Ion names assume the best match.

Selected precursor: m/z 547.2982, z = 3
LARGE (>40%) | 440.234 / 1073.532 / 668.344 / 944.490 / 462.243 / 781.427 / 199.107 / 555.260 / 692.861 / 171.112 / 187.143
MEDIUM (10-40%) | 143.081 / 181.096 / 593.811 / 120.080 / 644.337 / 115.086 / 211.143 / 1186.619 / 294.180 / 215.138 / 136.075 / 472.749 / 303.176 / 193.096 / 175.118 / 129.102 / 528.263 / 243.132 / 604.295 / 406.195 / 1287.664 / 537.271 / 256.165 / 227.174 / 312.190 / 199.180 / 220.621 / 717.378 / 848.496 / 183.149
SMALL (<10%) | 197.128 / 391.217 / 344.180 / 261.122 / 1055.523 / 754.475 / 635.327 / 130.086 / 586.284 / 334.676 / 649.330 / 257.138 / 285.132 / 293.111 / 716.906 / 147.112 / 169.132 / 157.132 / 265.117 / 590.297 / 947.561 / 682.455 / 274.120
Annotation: a2 115.09, imm. Y 136.08, b2 143.08, int PT-CO 171.11, y1 175.12, int PT-H2O 181.10, int LP-CO 183.15, int TI-CO 187.14, int TI-H2O 197.13, int PT 199.11, int LL-CO 199.18, int LP 211.14, int TI 215.14, y4 2+ 220.62, int LL 227.17, int IE 243.13, b3 256.17, int EY-CO 265.12, int EY 293.11, int LPT-H2O 294.18, y3 303.18, int LPT 312.19, y6 2+ 334.68, int TIE 344.18, y7 2+ 391.22, int IEY 406.20, y4 440.23, y12 3+ 462.24, y8 2+ 472.75, y9-H2O 2+ 528.26, y9 2+ 537.27, y5 555.26, y10 2+ 593.81, int PTIEY 604.30, y11-H2O 2+ 635.33, y11 2+ 644.34, y6 668.34, y12 2+ 692.86, int PTIEYL 717.38, y7 781.43, y8 944.49, y9-H2O 1055.52, y9 1073.53, y10 1186.62, y11 1287.66
Candidate peptides:
- AALPTIEYLLDHGAR, almost certain
Modified residues: none | Matched intensity: 87% | Backbone bonds with an ion: 12 of 14 | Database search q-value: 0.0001 | Observed mass: 1638.873 Da

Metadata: Sample origin: Moorella thermoacetica ATCC 39073. Sample conditions: strain: ATCC 39073; material: spores; treatment: sporulation at 55 °C; medium: meat liver agar; extract: total spore protein extract. Cleaved with trypsin. Spectra were recorded on Exactive Plus using HCD fragmentation.